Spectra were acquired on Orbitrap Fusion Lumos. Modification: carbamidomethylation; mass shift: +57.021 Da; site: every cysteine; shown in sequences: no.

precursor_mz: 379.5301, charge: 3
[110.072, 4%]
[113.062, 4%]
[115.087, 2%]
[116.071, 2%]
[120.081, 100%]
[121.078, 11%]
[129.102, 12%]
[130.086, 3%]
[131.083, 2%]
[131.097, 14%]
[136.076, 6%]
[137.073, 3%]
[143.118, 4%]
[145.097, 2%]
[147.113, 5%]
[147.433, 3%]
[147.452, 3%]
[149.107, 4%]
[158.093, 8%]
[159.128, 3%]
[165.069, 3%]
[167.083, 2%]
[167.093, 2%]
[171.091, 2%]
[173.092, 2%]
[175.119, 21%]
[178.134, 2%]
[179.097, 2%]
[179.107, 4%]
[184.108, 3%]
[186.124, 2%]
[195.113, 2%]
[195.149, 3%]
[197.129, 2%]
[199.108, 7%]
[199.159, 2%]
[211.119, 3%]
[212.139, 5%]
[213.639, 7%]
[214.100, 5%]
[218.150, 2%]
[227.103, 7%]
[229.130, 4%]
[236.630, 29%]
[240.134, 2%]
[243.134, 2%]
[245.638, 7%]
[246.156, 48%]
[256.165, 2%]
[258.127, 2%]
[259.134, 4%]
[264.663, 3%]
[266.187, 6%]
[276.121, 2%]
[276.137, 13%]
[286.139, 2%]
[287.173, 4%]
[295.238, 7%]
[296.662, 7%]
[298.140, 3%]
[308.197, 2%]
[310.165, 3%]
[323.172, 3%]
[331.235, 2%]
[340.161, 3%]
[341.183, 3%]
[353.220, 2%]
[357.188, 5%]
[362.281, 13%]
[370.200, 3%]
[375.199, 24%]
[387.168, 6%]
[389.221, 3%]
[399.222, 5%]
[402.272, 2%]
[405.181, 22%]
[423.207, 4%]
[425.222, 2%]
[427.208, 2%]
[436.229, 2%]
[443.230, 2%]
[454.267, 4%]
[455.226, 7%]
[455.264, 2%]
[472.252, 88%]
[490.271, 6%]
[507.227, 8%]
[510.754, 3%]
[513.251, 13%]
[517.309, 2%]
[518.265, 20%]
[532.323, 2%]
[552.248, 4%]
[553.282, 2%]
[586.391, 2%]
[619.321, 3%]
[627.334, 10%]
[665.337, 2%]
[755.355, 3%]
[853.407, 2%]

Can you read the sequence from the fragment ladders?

The precursor ion at m/z 379.5301 carries charge 3+, so its neutral mass is 1135.568 Da.

y series read C-terminus first; origin at water plus a proton (19.018):
y1 175.119: +156.101 = R
y2 246.156: +71.037 = A
y3 375.199: +129.043 = E
y4 472.252: +97.053 = P
y5 619.321: +147.069 = F
Taking the last y ion from MH+ leaves 517.25 = residues not identified by this step

The b ions, taken from the N-terminus, build up from a proton (1.007):
b2 276.137: +275.130 = a gap (could be F + Q, or K + M(+15.99), in either order)
b3 405.181: +129.044 = E
b4 518.265: +113.084 = L/I
b5 665.337: +147.072 = F

Combined: <275.130>ELFPEAR. These steps give only the mass of each gap. Mass does not tell L from I, so L stands for either.

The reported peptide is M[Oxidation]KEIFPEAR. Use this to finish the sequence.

M[Oxidation]K weighs 275.130, for the gap of 275.130.
Peptide mass: 1135.570 Da (calculated).

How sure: 99%
Marked peaks: 175.12 = y1, 246.16 = y2, 375.20 = y3, 472.25 = y4, 236.63 = y4++, 619.32 = y5, 310.17 = y5++, 276.14 = b2, 405.18 = b3, 518.27 = b4, 665.34 = b5, 158.09 = y1-NH3, 229.13 = y2-NH3, 357.19 = y3-H2O, 179.10 = y3-H2O++, 455.23 = y4-NH3, 212.14 = b2-CH4SO, 258.13 = b2-H2O, 341.18 = b3-CH4SO, 387.17 = b3-H2O, 454.27 = b4-CH4SO, 490.27 = a4, 199.11 = internal-PE-CO, 227.10 = internal-PE, 243.13 = internal-EI, 298.14 = internal-PEA, 120.08 = immonium F, 455.26 = b4-CH4SO 13C